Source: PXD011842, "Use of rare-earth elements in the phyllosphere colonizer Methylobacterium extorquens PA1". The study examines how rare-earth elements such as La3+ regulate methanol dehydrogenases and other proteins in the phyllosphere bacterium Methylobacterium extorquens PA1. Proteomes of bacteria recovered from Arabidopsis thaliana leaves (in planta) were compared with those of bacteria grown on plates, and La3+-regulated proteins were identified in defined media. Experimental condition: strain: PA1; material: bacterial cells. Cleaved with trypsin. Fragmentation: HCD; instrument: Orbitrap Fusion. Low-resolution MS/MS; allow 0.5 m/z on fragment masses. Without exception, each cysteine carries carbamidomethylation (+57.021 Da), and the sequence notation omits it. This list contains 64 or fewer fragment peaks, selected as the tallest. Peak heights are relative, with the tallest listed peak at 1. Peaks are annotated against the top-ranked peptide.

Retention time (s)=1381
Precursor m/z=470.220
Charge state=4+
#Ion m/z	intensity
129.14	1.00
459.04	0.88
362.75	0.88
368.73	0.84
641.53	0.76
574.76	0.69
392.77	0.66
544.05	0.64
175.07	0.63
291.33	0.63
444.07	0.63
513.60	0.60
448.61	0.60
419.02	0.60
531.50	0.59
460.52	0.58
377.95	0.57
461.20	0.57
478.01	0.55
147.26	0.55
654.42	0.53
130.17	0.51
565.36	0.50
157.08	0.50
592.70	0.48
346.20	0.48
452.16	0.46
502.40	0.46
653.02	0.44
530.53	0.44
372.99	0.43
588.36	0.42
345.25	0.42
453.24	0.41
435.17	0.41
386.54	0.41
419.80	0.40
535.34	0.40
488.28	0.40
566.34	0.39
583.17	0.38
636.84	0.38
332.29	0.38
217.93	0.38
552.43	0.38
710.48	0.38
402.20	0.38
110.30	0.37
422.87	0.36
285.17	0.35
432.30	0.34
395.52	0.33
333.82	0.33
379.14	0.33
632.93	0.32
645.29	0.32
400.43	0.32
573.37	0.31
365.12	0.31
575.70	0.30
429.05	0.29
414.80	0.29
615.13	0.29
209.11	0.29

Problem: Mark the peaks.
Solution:
147.26: y1 +K
346.20: y4 +GAA
535.34: y11++
502.40: b9++
588.36: b11++ +TA
710.48: b13++ +ML

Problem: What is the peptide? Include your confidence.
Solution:
* MHACGHDGHTAMLLGAAK (confident, 99%)